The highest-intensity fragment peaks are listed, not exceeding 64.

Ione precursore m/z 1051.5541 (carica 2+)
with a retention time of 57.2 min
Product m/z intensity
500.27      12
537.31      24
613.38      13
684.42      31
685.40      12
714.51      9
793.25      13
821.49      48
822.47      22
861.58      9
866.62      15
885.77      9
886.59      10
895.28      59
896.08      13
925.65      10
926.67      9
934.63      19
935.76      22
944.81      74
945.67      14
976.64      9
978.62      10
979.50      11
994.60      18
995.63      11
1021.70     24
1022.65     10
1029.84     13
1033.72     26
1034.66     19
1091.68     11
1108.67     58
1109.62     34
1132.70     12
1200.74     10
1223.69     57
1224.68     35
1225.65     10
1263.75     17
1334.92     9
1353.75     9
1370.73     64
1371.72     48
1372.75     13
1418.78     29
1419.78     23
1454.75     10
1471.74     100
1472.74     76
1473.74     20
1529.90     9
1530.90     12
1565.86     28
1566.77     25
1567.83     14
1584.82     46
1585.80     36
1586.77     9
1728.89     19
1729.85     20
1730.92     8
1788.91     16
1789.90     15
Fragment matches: b5-H2O = 500.27, y4 = 537.31, b6-H2O = 613.38, y5 = 684.42, y5 13C = 685.40, b7-H2O = 714.51, y13++ = 793.25, y6 = 821.49, y6 13C = 822.47, b8-H2O = 861.58, y14++ = 866.62, y15++ = 895.28, y7 = 934.63, y16++ = 944.81, b9-H2O = 976.64, b17++ = 978.62, b9 = 994.60, b9 13C = 995.63, y8 = 1021.70, y8 13C = 1022.65, y9 = 1108.67, y9 13C = 1109.62, y10 = 1223.69, y10 13C = 1224.68, b12-H2O = 1263.75, y11 = 1370.73, y11 13C = 1371.72, b13 = 1418.78, b13 13C = 1419.78, y12-NH3 = 1454.75, y12 = 1471.74, y12 13C = 1472.74, b14 = 1565.86, b14 13C = 1566.77, y13 = 1584.82, y13 13C = 1585.80, b15 = 1728.89, b15 13C = 1729.85, y15 = 1788.91, y15 13C = 1789.90
Assignment: TLVGFLTFDSSLHFYNLK
Conf.: 0.99
Lower-ranked matches: none
Modified residues: none
Molecular formula: C101H148N22O27
Theoretical neutral mass: 2101.0884 Da
Precursor error: +2.5 ppm
Explained intensity: 80%
Cleavages seen: 15 of 17
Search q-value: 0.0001
Protein match: COP-II coat subunit (CHLRE_02g091150v5, A0A2K3E191)
Taxon: Chlamydomonas reinhardtii
Observed mass: 2101.094 Da
Residues whose order the peaks leave open: T1-L2, N16-L17

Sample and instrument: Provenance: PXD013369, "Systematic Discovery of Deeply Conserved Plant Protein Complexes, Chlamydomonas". Source organism: Chlamydomonas reinhardtii. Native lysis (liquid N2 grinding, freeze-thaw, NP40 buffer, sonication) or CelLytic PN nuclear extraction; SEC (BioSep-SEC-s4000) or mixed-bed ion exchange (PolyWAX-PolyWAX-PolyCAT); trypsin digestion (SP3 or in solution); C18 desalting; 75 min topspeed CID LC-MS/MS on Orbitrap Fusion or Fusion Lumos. Conditions of this sample: run type: fraction series; material: whole cells; fraction: 50. enzyme=trypsin. Fragmentation type: CID. Low-resolution MS/MS; allow 0.5 m/z on fragment masses.